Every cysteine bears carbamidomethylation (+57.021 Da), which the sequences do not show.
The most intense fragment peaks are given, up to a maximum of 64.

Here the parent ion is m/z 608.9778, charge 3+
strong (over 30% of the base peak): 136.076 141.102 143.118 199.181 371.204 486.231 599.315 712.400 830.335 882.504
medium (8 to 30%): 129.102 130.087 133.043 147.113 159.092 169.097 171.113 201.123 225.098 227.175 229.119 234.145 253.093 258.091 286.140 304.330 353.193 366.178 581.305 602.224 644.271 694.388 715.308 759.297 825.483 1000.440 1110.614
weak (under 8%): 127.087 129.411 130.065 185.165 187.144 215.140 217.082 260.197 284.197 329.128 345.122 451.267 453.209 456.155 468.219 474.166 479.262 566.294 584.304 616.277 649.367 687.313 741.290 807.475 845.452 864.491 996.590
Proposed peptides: {"APCSEGIDLGIIIDHSK": 0.98}
Elemental formula: C78H129N21O27S | Precursor mass error: +1.5 ppm | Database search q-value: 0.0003 | Specificity: one end was not made by the enzyme
Interpreted peaks: [(147.11, "y1+"), (234.15, "y2+"), (371.20, "y3+"), (486.23, "y4+"), (599.32, "y5+"), (712.40, "y6+"), (825.48, "y7+"), (882.50, "y8+"), (1110.61, "y10+"), (169.10, "b2+"), (329.13, "b3+"), (602.22, "b6+"), (715.31, "b7+"), (830.34, "b8+"), (1000.44, "b10+"), (129.10, "y1-H2O+"), (130.09, "y1-NH3+"), (353.19, "y3-H2O+"), (468.22, "y4-H2O+"), (581.31, "y5-H2O+"), (694.39, "y6-H2O+"), (807.48, "y7-H2O+"), (864.49, "y8-H2O+"), (141.10, "a2+"), (687.31, "a7+"), (143.12, "int GI-CO"), (171.11, "int GI"), (199.18, "int II-CO"), (201.12, "int ID-CO"), (217.08, "int SE"), (225.10, "int HS"), (227.18, "int II"), (229.12, "int ID"), (253.09, "int DH"), (258.09, "int PC"), (284.20, "int LGI"), (286.14, "int GID"), (345.12, "int PCS"), (366.18, "int IDH"), (453.21, "int IDHS"), (474.17, "int PCSE"), (479.26, "int IIDH"), (644.27, "int PCSEGI"), (133.04, "imm C(cam)")]

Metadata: The protease here was trypsin. The instrument in this experiment was Q Exactive.